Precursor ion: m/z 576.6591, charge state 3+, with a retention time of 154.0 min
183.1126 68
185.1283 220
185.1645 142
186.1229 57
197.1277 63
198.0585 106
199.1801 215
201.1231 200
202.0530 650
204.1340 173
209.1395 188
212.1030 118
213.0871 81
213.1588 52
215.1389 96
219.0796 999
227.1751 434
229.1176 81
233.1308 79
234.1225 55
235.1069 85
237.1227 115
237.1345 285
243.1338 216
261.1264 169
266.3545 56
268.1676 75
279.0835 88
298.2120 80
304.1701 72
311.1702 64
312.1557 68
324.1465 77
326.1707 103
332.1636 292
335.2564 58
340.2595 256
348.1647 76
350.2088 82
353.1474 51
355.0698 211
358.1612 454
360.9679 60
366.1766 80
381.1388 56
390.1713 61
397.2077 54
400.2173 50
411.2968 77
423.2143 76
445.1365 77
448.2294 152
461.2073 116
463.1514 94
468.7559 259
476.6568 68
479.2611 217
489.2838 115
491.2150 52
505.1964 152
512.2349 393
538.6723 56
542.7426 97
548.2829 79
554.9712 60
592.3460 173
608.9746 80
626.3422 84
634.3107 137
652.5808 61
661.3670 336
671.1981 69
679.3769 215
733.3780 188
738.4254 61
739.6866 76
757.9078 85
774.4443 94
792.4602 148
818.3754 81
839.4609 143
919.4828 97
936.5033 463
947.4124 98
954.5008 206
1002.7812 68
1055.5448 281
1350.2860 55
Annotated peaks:
  204.1340 y2
  489.2838 y4
  626.3422 y5
  936.5033 y8
  468.7559 y8^2
  237.1345 b2
  366.1766 b3
  479.2611 b4
  592.3460 b5
  679.3769 b6
  792.4602 b7
  186.1229 y2-H2O
  919.4828 y8-NH3
  348.1647 b3-H2O
  661.3670 b6-H2O
  774.4443 b7-H2O
  209.1395 a2
  311.1702 internal PNV
  423.2143 internal VHW
  448.2294 internal PNVH
  634.3107 internal PNVHW
  733.3780 internal PNVHWV
Candidate: HVELLSLPNVHWVGK (confidence 0.99)
Molecular formula: C81H126N22O20; Monoisotopic mass: 1726.9519 Da; Intensity explained: 28%; Backbone bonds with an ion: 9 of 14; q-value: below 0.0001; Protein: Glycosyl transferase, group 1 family protein (CT2207, Q8KAF5); Protein positions: 195-209; Species: Chlorobaculum tepidum; Precursor neutral mass: 1726.955 Da; Order not fixed by the main ion series: H1-V2, P8-V10, W12-V13, G14-K15

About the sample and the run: Taxonomy: Chlorobaculum tepidum TLS. Conditions of this sample: material: whole cell lysate; time: 20 hours post incubation. Proteolysis was carried out with trypsin. Fragmentation type: HCD.